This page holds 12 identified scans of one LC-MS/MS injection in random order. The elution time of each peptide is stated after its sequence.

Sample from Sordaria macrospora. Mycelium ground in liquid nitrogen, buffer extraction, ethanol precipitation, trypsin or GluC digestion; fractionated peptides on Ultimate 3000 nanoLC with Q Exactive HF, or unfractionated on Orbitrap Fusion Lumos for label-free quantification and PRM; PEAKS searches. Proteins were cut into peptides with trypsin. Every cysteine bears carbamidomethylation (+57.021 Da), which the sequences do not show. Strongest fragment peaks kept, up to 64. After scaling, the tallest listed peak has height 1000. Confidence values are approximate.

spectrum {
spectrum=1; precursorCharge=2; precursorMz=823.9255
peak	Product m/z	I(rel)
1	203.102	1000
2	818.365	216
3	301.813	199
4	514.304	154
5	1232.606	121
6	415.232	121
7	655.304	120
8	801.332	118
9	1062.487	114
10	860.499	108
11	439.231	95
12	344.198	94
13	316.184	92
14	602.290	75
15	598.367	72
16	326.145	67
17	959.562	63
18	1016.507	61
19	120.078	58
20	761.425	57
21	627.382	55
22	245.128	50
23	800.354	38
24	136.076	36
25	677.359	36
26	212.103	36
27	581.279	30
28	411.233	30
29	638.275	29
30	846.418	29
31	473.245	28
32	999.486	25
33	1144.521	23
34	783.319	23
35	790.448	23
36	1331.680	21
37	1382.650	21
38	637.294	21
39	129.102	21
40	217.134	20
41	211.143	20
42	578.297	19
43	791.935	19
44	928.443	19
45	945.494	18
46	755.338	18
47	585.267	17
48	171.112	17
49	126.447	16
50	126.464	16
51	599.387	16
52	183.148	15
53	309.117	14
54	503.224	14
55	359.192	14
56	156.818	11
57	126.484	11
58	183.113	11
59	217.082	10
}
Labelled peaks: y(2) +PS at 203.102 | y(3) +L at 316.184 | b(2) +TD at 217.082 | b(6) at 655.304 | b(7) +Y at 818.365 | b(9) +PF at 1062.487 | b(11) +VA at 1232.606 | b(12) +V at 1331.680 | b(6)-H2O at 637.294 | b(6)-NH3 at 638.275 | b(7)-H2O at 800.354 | b(7)-NH3 at 801.332 | b(10)-NH3 at 1144.521 | int(VA) at 171.112 | int(LP-CO) at 183.148 | int(LP) at 211.143 | int(PN) at 212.103 | int(PF-CO) at 217.134 | int(PF) at 245.128 | int(PNN) at 326.145 | int(PFV) at 344.198 | int(PFVA) at 415.232 | int(PNNL) at 439.231 | int(PFVAV) at 514.304 | int(PNNLY) at 602.290 | int(PFVAVL) at 627.382 | immonium F at 120.078 | immonium Y at 136.076
Peptide: TDPNNLYPFVAVLPS (99%)
Eluted at 106.1 min

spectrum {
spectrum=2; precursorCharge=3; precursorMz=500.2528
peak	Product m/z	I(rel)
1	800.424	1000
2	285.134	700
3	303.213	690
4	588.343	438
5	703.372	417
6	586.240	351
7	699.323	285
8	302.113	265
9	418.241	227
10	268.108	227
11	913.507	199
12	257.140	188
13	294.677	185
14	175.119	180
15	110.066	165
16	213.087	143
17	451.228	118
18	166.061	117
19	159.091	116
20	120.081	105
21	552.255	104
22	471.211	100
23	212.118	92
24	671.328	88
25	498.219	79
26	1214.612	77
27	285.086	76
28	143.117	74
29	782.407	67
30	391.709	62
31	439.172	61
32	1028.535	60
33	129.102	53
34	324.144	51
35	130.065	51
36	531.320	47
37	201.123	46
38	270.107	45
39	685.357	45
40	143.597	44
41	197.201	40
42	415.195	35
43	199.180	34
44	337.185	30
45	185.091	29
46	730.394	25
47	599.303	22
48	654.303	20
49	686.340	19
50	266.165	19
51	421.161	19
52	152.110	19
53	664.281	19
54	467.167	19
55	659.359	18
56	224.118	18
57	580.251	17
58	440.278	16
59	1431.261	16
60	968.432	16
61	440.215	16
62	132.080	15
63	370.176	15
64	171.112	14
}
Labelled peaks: y(1) +R at 175.119 | y(2) +K at 303.213 | y(2)^2+ at 152.110 | y(3) +D at 418.241 | y(4) +L at 531.320 | y(4)^2+ at 266.165 | y(5) +G at 588.343 | y(5)^2+ at 294.677 | y(6) +D at 703.372 | y(7) +P at 800.424 | y(8) +L at 913.507 | y(9) +D at 1028.535 | y(10) +W at 1214.612 | y(11)^3+ +H at 451.228 | b(2) +FH at 285.134 | b(3) +W at 471.211 | b(4) +D at 586.240 | b(5) +L at 699.323 | b(8) +PDG at 968.432 | y(2)-NH3^2+ at 143.597 | y(6)-H2O at 685.357 | y(6)-NH3 at 686.340 | y(7)-H2O at 782.407 | y(7)-H2O^2+ at 391.709 | y(10)-NH3^2+ at 599.303 | b(11)-NH3^2+ at 654.303 | a(2) at 257.140 | a(5) at 671.328 | int(GL-CO) at 143.117 | int(GL) at 171.112 | int(PD-CO) at 185.091 | int(PD) at 213.087 | int(PDG) at 270.107 | int(WD) at 302.113 | int(HW) at 324.144 | int(WDL) at 415.195 | int(HWD) at 439.172 | int(PDGLD) at 498.219 | int(HWDL) at 552.255 | immonium F at 120.081 | immonium W at 159.091
Peptide: FHWDLPDGLDKR (99%)
Eluted at 50.1 min

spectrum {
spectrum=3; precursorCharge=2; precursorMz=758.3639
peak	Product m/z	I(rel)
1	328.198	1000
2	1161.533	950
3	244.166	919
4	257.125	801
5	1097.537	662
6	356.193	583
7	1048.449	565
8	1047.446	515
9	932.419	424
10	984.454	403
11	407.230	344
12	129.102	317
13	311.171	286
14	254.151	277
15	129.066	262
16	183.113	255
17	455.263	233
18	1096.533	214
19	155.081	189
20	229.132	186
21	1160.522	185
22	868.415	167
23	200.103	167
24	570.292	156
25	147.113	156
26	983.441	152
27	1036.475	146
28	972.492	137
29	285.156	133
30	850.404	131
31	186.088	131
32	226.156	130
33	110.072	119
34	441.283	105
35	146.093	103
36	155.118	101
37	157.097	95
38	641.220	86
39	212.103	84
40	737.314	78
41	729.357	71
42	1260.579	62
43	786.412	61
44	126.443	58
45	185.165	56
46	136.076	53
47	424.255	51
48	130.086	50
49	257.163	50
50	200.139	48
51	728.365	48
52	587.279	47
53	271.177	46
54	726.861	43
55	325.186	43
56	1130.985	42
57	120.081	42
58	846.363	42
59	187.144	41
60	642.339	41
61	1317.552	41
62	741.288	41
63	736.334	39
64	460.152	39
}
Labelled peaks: y(1) +K at 147.113 | y(2) +P at 244.166 | y(3) +Y at 407.230 | y(4) +Y at 570.292 | y(6) +SA at 728.365 | y(8) +GM[+15.9949] at 932.419 | y(9) +D at 1047.446 | y(10) +I at 1160.522 | b(2) +GA at 129.066 | b(3) +A at 200.103 | b(4) +G at 257.125 | b(5) +V at 356.193 | y(1)-H2O at 129.102 | y(1)-NH3 at 130.086 | y(2)-H2O at 226.156 | y(10)-CH4SO at 1096.533 | a(4) at 229.132 | a(5) at 328.198 | immonium Y at 136.076 | y(9) iso1 at 1048.449
Peptide: GAAGVIDGM[+15.9949]SAYYPK (99%)
Eluted at 39.5 min

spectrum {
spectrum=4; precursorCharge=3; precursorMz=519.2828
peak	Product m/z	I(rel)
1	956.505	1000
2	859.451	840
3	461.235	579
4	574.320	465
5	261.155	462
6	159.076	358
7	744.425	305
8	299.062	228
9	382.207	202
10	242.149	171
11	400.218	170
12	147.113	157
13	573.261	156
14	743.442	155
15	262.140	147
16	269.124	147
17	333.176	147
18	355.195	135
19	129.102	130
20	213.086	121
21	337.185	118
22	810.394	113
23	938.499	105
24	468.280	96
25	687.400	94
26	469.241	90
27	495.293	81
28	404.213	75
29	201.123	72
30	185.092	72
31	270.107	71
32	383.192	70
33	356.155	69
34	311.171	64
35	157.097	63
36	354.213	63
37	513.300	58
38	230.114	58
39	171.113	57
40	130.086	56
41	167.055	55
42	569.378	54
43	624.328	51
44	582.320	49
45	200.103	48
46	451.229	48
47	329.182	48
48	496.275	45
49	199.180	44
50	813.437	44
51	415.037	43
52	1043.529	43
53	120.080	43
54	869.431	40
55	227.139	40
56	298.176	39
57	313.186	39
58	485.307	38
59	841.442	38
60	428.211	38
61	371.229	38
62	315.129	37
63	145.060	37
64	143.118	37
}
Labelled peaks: y(1) +K at 147.113 | y(2) +D at 262.140 | y(3) +A at 333.176 | y(4) +A at 404.213 | y(5) +G at 461.235 | y(6) +L at 574.320 | y(7) +L at 687.400 | y(8) +G at 744.425 | y(9) +N[+0.9840] at 859.451 | y(10) +P at 956.505 | y(11) +S at 1043.529 | b(2) +SA at 159.076 | b(3) +A at 230.114 | b(5) +GL at 400.218 | b(6) +L at 513.300 | b(10) at 869.431 | y(1)-H2O at 129.102 | y(1)-NH3 at 130.086 | y(9)-H2O at 841.442 | y(10)-H2O at 938.499 | b(4)-H2O at 269.124 | b(5)-H2O at 382.207 | b(6)-H2O at 495.293 | b(7)-H2O at 582.320 | a(6) at 485.307 | int(GL-CO) at 143.118 | int(SP-CO) at 157.097 | int(GL) at 171.113 | int(SP) at 185.092 | int(AAG) at 200.103 | int(LS) at 201.123 | int(PN[+0.9840]) at 213.086 | int(AGL) at 242.149 | int(PN[+0.9840]G) at 270.107 | int(LSP) at 298.176 | int(AAGL) at 313.186 | int(GAAD) at 315.129 | int(GLLS) at 371.229 | int(PN[+0.9840]GL) at 383.192 | int(PN[+0.9840]GLL) at 496.275
Peptide: SAAGLLSPN[+0.9840]GLLGAADK (99%)
Eluted at 68.0 min

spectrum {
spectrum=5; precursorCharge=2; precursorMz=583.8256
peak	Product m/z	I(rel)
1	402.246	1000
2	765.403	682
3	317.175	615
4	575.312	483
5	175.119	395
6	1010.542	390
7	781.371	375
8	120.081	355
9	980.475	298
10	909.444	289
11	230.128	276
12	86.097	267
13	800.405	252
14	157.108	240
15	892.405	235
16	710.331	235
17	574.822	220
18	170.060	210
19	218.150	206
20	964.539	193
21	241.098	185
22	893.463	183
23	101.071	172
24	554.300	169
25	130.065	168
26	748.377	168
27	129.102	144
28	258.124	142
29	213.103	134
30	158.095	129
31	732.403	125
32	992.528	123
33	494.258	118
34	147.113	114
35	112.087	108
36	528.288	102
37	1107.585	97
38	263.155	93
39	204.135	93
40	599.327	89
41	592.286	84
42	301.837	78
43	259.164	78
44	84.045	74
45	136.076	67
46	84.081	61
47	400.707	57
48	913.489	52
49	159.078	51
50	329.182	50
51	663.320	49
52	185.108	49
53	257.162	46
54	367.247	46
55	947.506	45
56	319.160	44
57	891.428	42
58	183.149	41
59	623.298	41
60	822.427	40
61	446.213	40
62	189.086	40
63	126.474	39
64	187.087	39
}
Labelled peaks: y(1) +R at 175.119 | y(4) +GAV at 402.246 | y(7) +PWD at 800.405 | y(7)^2+ at 400.707 | y(8) +I at 913.489 | y(9) +P at 1010.542 | b(3) +RPI at 367.247 | b(6) +PWD at 765.403 | b(7) +G at 822.427 | b(8) +A at 893.463 | b(9) +V at 992.528 | y(1)-H2O at 157.108 | y(2)-NH3 at 257.162 | b(5)-NH3^2+ at 317.175 | b(6)-NH3 at 748.377 | a(9) at 964.539 | precursor-H2O^2+ at 574.822 | precursor-NH3^2+ at 575.312 | immonium L/I at 86.097 | immonium R-NH3 at 112.087
Peptide: RPIPWDGAVR (99%)
Eluted at 29.8 min

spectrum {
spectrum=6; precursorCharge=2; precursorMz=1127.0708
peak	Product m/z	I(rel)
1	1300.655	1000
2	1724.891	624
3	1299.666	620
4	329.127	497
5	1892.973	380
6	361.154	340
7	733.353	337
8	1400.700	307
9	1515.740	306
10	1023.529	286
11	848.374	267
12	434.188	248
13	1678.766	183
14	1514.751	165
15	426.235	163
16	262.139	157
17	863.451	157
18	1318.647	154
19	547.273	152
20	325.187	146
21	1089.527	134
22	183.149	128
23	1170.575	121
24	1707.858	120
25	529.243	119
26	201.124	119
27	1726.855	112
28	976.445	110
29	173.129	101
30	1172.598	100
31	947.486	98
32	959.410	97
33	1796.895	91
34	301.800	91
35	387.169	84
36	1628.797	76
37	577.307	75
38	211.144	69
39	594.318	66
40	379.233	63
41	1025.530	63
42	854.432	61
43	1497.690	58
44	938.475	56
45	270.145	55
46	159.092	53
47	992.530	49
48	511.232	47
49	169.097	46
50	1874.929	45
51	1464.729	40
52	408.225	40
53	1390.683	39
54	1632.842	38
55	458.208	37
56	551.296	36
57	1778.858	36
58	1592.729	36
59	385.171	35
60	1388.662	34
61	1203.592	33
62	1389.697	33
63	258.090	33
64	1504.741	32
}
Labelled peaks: y(2) +DK at 262.139 | y(4) +GD at 434.188 | y(5) +L at 547.273 | y(6) +W at 733.353 | y(7) +D at 848.374 | y(8) +Q at 976.445 | y(9) +L at 1089.527 | y(11) +PL at 1299.666 | y(12) +T at 1400.700 | y(13) +N at 1514.751 | y(15) +PL at 1724.891 | y(17) +PA at 1892.973 | b(2) +SL at 201.124 | b(3) +C at 361.154 | b(4) +P at 458.208 | b(5) +A at 529.243 | y(8)-NH3 at 959.410 | y(15)-NH3 at 1707.858 | y(15)-NH3^2+ at 854.432 | y(17)-NH3^2+ at 938.475 | b(5)-H2O at 511.232 | a(2) at 173.129 | int(PA) at 169.097 | int(PL-CO) at 183.149 | int(PL) at 211.144 | int(CP) at 258.090 | int(PLN) at 325.187 | int(CPA) at 329.127 | int(PAPL) at 379.233 | int(PLNT) at 426.235 | immonium W at 159.092
Peptide: SLCPAPLNTPLLQDWLGDDK (99%)
Eluted at 96.7 min

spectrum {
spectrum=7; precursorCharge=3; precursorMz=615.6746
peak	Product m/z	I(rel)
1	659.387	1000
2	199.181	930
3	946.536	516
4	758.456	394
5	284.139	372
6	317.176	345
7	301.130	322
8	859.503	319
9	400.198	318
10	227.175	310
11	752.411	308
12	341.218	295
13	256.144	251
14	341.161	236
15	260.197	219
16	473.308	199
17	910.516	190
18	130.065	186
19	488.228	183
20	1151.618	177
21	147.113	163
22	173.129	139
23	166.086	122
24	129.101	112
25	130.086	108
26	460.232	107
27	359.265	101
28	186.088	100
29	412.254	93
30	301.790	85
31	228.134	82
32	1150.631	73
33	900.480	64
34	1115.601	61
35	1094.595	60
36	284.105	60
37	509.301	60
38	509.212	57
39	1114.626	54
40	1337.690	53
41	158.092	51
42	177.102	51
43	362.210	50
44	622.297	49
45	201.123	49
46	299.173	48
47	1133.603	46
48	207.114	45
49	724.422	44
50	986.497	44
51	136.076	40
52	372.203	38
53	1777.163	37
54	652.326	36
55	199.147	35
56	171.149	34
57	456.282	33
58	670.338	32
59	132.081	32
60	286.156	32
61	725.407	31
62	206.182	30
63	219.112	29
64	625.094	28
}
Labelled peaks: y(1) +K at 147.113 | y(2) +I at 260.197 | y(3) +V at 359.265 | y(4) +N at 473.308 | y(5) +W at 659.387 | y(6) +V at 758.456 | y(7) +T at 859.503 | y(8) +S at 946.536 | y(10) +GF at 1150.631 | b(2) +LI at 227.175 | b(3) +N at 341.218 | b(4) +A at 412.254 | b(7) +PWG at 752.411 | y(1)-H2O at 129.101 | y(1)-NH3 at 130.086 | y(4)-NH3 at 456.282 | y(10)-NH3 at 1133.603 | a(2) at 199.181 | int(NA-CO) at 158.092 | int(TV-CO) at 173.129 | int(NA) at 186.088 | int(TV) at 201.123 | int(IN) at 228.134 | int(PW-CO) at 256.144 | int(PW) at 284.139 | int(VW) at 286.156 | int(INA) at 299.173 | int(WN) at 301.130 | int(PWG) at 341.161 | int(VWN) at 400.198 | int(PWGF) at 488.228
Peptide: LINAPWGFSTVWNVIK (99%)
Eluted at 99.0 min

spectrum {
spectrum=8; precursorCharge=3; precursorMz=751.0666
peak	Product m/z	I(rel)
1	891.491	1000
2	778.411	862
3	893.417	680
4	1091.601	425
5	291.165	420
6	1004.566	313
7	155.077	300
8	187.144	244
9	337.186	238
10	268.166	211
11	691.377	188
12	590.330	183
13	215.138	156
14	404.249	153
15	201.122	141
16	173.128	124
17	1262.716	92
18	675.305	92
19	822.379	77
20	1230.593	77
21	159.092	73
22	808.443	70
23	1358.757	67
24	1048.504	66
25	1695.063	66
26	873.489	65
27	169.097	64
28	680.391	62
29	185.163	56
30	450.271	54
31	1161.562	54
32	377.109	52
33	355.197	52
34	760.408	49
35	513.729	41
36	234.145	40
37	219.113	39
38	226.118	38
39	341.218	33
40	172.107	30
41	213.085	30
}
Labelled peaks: y(2) +SK at 234.145 | y(3) +G at 291.165 | y(4) +I at 404.249 | y(5) +W at 590.330 | y(6) +T at 691.377 | y(7) +S at 778.411 | y(8) +L at 891.491 | y(9) +I at 1004.566 | y(10) +S at 1091.601 | y(13) +PGL at 1358.757 | b(6) at 675.305 | b(7) +F at 822.379 | b(8) +A at 893.417 | y(6)-H2O^2+ at 337.186 | y(7)-H2O at 760.408 | y(8)-H2O at 873.489 | b(2)-NH3 at 169.097 | b(12)-NH3 at 1230.593 | int(LS-CO) at 173.128 | int(LS) at 201.122 | int(FA) at 219.113 | int(APG) at 226.118 | int(PGL) at 268.166 | int(PGLS) at 355.197 | int(CTD) at 377.109 | immonium W at 159.092
Peptide: GKCTDIFAPGLSILSTWIGSK (99%)
Eluted at 97.9 min

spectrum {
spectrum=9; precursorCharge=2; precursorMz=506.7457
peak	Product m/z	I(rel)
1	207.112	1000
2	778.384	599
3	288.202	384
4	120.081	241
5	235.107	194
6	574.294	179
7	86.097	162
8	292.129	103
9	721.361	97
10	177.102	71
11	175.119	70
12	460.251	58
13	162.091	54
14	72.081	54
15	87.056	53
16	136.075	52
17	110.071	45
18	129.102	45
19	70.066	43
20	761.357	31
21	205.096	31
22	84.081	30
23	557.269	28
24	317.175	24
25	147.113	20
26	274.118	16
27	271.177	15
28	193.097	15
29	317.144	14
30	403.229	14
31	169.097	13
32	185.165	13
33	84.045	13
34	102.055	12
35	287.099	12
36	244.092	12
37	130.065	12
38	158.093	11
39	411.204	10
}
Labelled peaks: y(1) +R at 175.119 | y(2) +L at 288.202 | y(3) +D at 403.229 | y(4) +G at 460.251 | y(5) +N at 574.294 | y(6) +F at 721.361 | y(7) +G at 778.384 | b(2) +SF at 235.107 | b(3) +G at 292.129 | y(1)-NH3 at 158.093 | y(2)-NH3 at 271.177 | y(5)-NH3 at 557.269 | y(7)-NH3 at 761.357 | b(3)-H2O at 274.118 | a(2) at 207.112 | int(FG-CO) at 177.102 | int(FG) at 205.096 | int(NGD) at 287.099 | immonium L/I at 86.097 | immonium N at 87.056 | immonium F at 120.081
Peptide: SFGFNGDLR (99%)
Eluted at 42.2 min

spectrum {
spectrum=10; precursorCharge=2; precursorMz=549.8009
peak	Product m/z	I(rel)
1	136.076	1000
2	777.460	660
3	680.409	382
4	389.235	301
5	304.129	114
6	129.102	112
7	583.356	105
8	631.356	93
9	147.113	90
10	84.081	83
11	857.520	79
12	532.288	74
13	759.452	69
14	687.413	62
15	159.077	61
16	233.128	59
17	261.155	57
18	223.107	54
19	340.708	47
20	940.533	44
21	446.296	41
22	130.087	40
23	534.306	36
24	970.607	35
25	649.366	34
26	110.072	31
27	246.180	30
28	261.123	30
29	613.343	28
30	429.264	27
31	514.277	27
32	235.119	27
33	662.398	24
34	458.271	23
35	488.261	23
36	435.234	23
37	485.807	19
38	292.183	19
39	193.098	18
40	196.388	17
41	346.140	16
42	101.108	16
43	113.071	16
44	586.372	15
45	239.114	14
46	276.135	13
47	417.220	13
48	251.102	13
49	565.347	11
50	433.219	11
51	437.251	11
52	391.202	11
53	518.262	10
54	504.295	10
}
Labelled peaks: y(1) +K at 147.113 | y(2) +V at 246.180 | y(4) +TV at 446.296 | y(5) +H at 583.356 | y(5)^2+ at 292.183 | y(6) +P at 680.409 | y(6)^2+ at 340.708 | y(7) +P at 777.460 | y(7)^2+ at 389.235 | y(8) +Y at 940.533 | y(9)^2+ +S at 514.277 | b(2) +AS at 159.077 | y(1)-H2O at 129.102 | y(1)-NH3 at 130.087 | y(5)-H2O at 565.347 | y(6)-H2O at 662.398 | y(7)-H2O at 759.452 | b(3)-H2O at 304.129 | int(SY-CO) at 223.107 | int(YP-CO) at 233.128 | int(PH) at 235.119 | int(HT) at 239.114 | int(SY) at 251.102 | int(YP) at 261.123 | int(PPHT) at 433.219 | int(PHTV) at 435.234 | int(HTVV) at 437.251 | int(PPHTV) at 532.288 | int(PHTVV) at 534.306 | int(PPHTVV) at 631.356 | immonium K-NH3 at 84.081 | immonium K at 101.108 | immonium H at 110.072 | immonium Y at 136.076
Peptide: ASYPPHTVVK (99%)
Eluted at 9.0 min

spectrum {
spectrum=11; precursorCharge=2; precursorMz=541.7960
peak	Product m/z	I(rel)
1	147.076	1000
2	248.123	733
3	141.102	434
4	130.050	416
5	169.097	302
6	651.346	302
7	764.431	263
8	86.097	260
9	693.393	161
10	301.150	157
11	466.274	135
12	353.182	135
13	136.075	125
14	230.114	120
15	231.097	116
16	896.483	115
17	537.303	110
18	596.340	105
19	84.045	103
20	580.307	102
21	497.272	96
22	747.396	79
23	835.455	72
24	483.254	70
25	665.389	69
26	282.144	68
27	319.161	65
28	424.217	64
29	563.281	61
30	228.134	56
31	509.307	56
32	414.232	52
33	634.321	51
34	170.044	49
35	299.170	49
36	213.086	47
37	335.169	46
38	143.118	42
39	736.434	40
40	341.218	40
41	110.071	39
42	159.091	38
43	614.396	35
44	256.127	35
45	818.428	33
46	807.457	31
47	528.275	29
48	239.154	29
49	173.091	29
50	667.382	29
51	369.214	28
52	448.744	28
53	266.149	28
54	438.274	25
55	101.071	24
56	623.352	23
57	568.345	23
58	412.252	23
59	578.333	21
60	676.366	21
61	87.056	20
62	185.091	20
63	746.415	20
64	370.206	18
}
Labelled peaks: y(1) +Q at 147.076 | y(2) +T at 248.123 | y(3) +A at 319.161 | b(2) +AP at 169.097 | b(3) +P at 266.149 | b(4) +S at 353.182 | b(5) +A at 424.217 | b(6) +L at 537.303 | b(7) +N at 651.346 | b(8) +I at 764.431 | y(1)-NH3 at 130.050 | y(2)-H2O at 230.114 | y(2)-NH3 at 231.097 | y(3)-H2O at 301.150 | y(4)-H2O at 414.232 | y(5)-H2O at 528.275 | y(9)-H2O at 896.483 | b(4)-H2O at 335.169 | b(7)-NH3 at 634.321 | b(8)-H2O at 746.415 | b(8)-NH3 at 747.396 | a(2) at 141.102 | a(6) at 509.307 | a(7) at 623.352 | a(8) at 736.434 | int(AT) at 173.091 | int(PS) at 185.091 | int(LN) at 228.134 | int(PSA) at 256.127 | int(PPS) at 282.144 | int(ALN) at 299.170 | int(LNI) at 341.218 | int(PSAL) at 369.214 | int(ALNI) at 412.252 | int(PSALN) at 483.254 | int(PPSALN) at 580.307 | int(PSALNI) at 596.340 | immonium Q-NH3 at 84.045 | immonium L/I at 86.097 | immonium N at 87.056 | immonium Q at 101.071
Peptide: APPSALNIATQ (99%)
Eluted at 49.0 min

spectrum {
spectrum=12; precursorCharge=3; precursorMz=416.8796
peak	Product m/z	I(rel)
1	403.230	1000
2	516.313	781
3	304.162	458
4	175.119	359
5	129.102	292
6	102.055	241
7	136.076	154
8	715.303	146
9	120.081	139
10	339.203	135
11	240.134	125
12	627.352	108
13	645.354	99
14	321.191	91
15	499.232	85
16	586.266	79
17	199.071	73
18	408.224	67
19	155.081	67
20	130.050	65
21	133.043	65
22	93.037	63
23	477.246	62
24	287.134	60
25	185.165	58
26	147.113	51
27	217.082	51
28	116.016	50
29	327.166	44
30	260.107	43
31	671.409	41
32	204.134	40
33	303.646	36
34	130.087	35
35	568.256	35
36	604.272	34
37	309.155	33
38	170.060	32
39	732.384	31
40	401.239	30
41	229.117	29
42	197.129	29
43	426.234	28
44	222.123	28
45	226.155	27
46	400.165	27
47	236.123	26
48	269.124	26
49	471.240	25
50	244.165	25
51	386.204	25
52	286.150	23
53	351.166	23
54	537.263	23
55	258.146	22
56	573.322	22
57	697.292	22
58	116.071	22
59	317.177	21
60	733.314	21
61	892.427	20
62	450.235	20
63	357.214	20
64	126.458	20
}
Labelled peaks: y(1) +R at 175.119 | y(2) +E at 304.162 | y(3) +V at 403.230 | y(4) +L at 516.313 | y(5) +E at 645.354 | y(6) +S at 732.384 | y(7) +C at 892.427 | b(2) +EK at 258.146 | b(3) +V at 357.214 | b(5) +CS at 604.272 | b(6) +E at 733.314 | y(2)-H2O at 286.150 | y(2)-NH3 at 287.134 | y(3)-NH3 at 386.204 | y(5)-H2O at 627.352 | b(2)-H2O at 240.134 | b(3)-H2O at 339.203 | b(4)-H2O at 499.232 | b(5)-H2O at 586.266 | b(6)-H2O at 715.303 | a(1) at 102.055 | int(SE-H2O) at 199.071 | int(SE) at 217.082 | int(VE) at 229.117 | int(VC) at 260.107 | immonium C(cam) at 133.043
Peptide: EKVCSELVER (99%)
Eluted at 13.1 min